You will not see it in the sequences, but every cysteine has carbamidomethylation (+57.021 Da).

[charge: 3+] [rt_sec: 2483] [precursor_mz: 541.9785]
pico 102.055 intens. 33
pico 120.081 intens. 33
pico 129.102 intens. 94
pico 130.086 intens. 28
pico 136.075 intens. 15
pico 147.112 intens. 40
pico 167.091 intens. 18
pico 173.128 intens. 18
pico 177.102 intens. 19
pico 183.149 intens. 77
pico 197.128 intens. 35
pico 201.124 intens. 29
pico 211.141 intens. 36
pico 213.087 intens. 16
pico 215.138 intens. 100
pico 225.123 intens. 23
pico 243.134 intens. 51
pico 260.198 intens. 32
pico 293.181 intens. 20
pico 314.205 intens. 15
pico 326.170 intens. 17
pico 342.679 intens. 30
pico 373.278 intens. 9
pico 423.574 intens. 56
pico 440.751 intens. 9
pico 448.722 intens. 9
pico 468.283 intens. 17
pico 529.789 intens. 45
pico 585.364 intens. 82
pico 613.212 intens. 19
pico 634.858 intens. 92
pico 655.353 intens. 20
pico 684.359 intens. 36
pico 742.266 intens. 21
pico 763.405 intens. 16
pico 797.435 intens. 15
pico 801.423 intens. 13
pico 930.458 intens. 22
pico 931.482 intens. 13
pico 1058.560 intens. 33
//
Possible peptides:
1) EIIPIKETDPDILK, firm
Formula: C74H126N16O24; Monoisotopic mass: 1622.9131 Da; Intensity explained: 72%; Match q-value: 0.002; Protein: Probable 3-hydroxyacyl-CoA dehydrogenase (fadN, O32178); Location: 172-185; Neutral mass: 1622.914 Da; Peptide ends: one end was not made by the enzyme; Residues whose order the peaks leave open: E1-I2, P4-I5, T8-D9, P10-D11
Labelled peaks: {"102.055": "a1", "129.102": "y1-H2O", "130.086": "y1-NH3", "147.112": "y1", "183.149": "int(IP-CO)", "211.141": "int(IP)", "213.087": "int(DP)", "215.138": "a2", "225.123": "b2-H2O", "243.134": "b2", "260.198": "y2", "293.181": "y5 2+", "326.170": "int(PDI)", "373.278": "y3", "423.574": "y11 3+", "468.283": "int(PIKE)", "529.789": "y9 2+", "585.364": "y5", "634.858": "y11 2+", "801.423": "y7", "930.458": "y8", "1058.560": "y9"}

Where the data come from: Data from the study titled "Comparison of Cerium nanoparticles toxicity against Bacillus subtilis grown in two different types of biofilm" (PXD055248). Derived from Bacillus subtilis. Experimental condition: strain: NCIB3610. Digestion protease: trypsin. Instrument = Q Exactive.